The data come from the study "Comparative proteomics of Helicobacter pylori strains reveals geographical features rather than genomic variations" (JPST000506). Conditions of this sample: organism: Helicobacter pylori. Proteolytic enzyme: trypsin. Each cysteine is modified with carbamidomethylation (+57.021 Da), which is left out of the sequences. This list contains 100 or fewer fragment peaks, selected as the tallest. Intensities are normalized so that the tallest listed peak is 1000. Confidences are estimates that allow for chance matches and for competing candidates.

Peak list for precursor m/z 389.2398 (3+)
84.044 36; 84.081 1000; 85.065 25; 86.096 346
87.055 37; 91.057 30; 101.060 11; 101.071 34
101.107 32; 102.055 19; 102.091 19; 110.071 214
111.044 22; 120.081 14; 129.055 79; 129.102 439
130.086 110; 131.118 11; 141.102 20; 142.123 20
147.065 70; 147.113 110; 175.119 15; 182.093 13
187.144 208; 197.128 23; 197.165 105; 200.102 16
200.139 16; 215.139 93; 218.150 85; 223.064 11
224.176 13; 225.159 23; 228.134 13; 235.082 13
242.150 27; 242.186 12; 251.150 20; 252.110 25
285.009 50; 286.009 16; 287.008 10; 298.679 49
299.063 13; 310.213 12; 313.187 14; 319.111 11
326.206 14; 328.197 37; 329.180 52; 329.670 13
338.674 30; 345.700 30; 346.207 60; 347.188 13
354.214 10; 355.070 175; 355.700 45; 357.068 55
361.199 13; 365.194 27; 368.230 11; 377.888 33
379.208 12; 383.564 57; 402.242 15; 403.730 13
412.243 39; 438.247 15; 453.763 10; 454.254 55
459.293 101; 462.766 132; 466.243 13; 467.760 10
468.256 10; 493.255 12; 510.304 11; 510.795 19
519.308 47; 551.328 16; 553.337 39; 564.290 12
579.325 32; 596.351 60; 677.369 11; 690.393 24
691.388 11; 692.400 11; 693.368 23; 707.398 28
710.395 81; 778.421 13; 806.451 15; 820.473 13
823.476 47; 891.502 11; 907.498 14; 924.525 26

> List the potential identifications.
KITLNHLQAK (prob. 0.99)

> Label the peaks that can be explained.
imm Q-NH3 at 84.044, imm K-NH3 at 84.081, imm L/I at 86.096, imm N at 87.055, imm Q at 101.071, a(1) at 101.107, imm H at 110.071, y(1)-H2O at 129.102, y(1)-NH3 at 130.086, y(1) at 147.113, y(2)-H2O at 200.139, y(2) at 218.150, b(2)-H2O at 224.176, b(2)-NH3 at 225.159, b(2) at 242.186, y(5)++ at 298.679, int LQA at 313.187, b(3)-NH3 at 326.206, y(3)-H2O at 328.197, y(3)-NH3 at 329.180, b(6)-NH3++ at 345.700, y(3) at 346.207, y(6)-NH3++ at 347.188, b(6)++ at 354.214, y(6)++ at 355.700, int LNH at 365.194, int HLQ at 379.208, precursor-NH3+++ at 383.564, b(7)-NH3++ at 402.242, y(7)-NH3++ at 403.730, y(7)++ at 412.243, y(8)-H2O++ at 453.763, y(8)-NH3++ at 454.254, y(4) at 459.293, y(8)++ at 462.766, int TLNH at 466.243, int NHLQ at 493.255, b(9)++ at 510.304, y(9)-NH3++ at 510.795, y(9)++ at 519.308, b(5)-NH3 at 553.337, y(5)-NH3 at 579.325, y(5) at 596.351, b(6)-NH3 at 690.393, y(6)-NH3 at 693.368, y(6) at 710.395, y(7)-NH3 at 806.451, y(7) at 823.476, y(8)-NH3 at 907.498, y(8) at 924.525

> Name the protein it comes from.
3-methyl-2-oxobutanoate hydroxymethyltransferase (panB, O25698, Helicobacter pylori), residues 10 to 19.

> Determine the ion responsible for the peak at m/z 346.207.
m/z 346.207 is assigned as y(3), that is, the last 3 residues (QAK), charge 1+.

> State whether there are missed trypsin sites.
1 skipped, after K1.

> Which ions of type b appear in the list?
b2, b6 and b9.